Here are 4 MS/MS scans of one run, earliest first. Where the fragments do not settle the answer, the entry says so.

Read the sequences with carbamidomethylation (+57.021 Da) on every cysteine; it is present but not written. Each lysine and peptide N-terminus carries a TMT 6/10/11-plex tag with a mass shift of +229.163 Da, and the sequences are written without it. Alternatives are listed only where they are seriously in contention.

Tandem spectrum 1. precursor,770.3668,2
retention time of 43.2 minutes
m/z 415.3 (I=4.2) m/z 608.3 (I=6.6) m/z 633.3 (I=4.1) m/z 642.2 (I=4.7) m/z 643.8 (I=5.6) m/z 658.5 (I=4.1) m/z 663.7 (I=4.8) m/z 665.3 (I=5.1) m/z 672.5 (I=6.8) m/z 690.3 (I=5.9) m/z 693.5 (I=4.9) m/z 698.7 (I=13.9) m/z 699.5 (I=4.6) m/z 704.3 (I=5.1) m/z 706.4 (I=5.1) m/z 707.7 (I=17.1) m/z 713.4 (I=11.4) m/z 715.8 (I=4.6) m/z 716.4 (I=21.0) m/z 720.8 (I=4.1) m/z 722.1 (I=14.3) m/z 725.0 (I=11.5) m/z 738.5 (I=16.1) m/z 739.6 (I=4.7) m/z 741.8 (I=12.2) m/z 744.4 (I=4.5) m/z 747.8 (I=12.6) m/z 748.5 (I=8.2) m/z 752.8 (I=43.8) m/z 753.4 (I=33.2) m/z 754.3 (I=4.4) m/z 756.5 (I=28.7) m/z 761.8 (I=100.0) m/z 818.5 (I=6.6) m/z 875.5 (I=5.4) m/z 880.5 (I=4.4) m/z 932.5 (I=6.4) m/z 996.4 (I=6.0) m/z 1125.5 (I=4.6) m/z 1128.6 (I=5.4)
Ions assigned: nothing assigned
Ranking: no reliable match
Measured neutral mass: 1538.719 Da

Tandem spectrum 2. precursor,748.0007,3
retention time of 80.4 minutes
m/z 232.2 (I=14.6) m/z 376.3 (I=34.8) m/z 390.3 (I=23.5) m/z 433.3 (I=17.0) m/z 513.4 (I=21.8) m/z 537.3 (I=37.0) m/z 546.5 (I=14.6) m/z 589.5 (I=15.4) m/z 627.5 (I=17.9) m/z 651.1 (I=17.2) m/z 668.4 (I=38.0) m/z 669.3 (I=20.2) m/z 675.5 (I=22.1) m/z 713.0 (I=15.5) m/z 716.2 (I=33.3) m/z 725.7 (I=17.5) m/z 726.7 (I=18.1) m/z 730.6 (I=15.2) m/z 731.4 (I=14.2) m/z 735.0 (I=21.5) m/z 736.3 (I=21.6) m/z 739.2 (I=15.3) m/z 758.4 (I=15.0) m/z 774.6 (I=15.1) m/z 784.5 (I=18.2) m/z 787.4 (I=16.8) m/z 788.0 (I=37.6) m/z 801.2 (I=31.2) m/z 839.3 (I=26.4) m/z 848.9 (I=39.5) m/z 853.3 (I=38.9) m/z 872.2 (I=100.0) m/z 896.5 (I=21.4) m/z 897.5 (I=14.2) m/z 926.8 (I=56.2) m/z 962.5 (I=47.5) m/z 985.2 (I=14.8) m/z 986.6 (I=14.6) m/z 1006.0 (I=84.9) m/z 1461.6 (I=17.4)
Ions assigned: nothing assigned
Ranking: unknown
Measured neutral mass: 2240.980 Da

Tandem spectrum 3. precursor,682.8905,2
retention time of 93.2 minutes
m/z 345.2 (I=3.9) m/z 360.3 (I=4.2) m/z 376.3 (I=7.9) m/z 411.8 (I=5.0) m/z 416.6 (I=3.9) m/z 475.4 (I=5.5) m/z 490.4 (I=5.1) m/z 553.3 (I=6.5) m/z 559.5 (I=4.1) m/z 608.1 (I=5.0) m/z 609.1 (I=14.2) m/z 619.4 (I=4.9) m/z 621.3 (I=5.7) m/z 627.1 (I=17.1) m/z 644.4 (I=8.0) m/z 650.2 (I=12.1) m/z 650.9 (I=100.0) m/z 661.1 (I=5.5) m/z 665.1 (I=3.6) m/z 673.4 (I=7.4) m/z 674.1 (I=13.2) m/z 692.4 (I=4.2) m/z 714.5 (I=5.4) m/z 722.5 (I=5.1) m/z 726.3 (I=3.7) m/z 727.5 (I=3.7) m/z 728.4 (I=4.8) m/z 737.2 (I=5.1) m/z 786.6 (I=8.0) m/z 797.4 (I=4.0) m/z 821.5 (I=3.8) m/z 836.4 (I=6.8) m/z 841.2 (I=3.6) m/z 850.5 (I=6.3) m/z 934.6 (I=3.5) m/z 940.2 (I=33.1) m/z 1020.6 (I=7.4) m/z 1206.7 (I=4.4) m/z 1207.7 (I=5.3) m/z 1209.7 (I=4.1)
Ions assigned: b1+ (345.2) | b2-H2O+ (490.4) | b3+ (621.3) | precursor-H2O++ (674.1) | b4+ (722.5) | y6-H2O+ (726.3) | b5+ (821.5) | b6+ (934.6) | y8+ (1020.6)
Ranking:
1. DYLTVLQQR	75%
Measured neutral mass: 1363.766 Da

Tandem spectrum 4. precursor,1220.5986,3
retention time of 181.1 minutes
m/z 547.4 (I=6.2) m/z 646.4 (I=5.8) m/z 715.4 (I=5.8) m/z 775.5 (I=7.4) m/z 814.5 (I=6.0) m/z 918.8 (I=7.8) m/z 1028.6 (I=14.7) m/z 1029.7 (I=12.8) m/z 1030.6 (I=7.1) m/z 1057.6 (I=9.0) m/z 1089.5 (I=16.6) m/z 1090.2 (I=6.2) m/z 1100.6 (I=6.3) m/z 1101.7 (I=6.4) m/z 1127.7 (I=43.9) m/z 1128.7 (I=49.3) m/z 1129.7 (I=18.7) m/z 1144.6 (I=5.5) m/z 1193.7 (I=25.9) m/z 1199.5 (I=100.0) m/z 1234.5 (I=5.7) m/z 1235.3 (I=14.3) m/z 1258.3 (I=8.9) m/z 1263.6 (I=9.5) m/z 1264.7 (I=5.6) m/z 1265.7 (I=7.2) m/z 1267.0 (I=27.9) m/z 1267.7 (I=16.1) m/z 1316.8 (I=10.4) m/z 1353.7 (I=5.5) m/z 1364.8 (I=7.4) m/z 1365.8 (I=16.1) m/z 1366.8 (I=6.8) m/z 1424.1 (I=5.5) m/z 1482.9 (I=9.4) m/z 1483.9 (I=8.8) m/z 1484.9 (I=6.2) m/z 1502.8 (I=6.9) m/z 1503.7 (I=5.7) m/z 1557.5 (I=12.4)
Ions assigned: nothing assigned
Ranking: not identified
Measured neutral mass: 3658.774 Da

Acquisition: The sample analysed here came from Homo sapiens. Sample conditions: run type: fraction series; strain: Jurkat; material: cells; health: T-cell acute lymphoblastic leukemia cell line; time: 4 hours; tmt channels: vehicle (DMSO) x3, ALV1 1 µM, ALV2 1 µM; fraction: 11. Digestion was done with trypsin. MS/MS on Orbitrap Fusion Lumos, fragmentation by CID. Expect fragment mass errors of up to 0.5 m/z.